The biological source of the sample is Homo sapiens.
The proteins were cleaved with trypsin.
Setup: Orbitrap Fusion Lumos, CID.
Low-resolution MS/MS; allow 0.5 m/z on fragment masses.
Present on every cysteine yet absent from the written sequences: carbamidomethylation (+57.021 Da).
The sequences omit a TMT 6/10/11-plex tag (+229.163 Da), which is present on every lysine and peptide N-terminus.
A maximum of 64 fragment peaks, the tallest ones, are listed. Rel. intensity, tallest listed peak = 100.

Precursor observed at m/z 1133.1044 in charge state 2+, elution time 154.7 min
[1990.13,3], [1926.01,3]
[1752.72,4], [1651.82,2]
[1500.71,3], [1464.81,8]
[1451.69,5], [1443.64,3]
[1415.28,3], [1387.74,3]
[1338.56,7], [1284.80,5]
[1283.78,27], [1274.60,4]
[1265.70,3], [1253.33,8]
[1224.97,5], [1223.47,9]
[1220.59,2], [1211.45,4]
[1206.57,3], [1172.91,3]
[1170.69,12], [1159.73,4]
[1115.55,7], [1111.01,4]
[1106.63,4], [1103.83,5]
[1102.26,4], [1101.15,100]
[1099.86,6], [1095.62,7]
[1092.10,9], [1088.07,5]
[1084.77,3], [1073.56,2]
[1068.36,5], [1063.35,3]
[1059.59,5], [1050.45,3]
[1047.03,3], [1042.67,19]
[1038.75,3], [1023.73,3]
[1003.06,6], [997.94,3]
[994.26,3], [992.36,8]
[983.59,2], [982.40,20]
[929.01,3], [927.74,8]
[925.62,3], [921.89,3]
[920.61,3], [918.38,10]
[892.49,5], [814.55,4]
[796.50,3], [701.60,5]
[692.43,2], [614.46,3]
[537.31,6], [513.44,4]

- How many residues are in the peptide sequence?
  18 residues.

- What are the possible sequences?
  AVITSLLDQIPEM(+15.99)FADTR [0.99]

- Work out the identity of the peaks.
  b10 (1283.78), y8 (982.40), b8 (1042.67), b9 (1170.69), y10 (1223.47), b7 (927.74), y11 (1338.56), y9 (1095.62), y12 (1451.69), b10 iso1 (1284.80), b3 (513.44), b6 (814.55), y10-17 (1206.57), b16 (1990.13), b6-18 (796.50), b4 (614.46), b10-18 (1265.70), y14 (1651.82), y8 iso1 (983.59)

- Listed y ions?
  y8, y9, y10, y11, y12 and y14.

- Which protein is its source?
  Protein transport protein Sec24C (SEC24C, P53992), residues 596 to 613.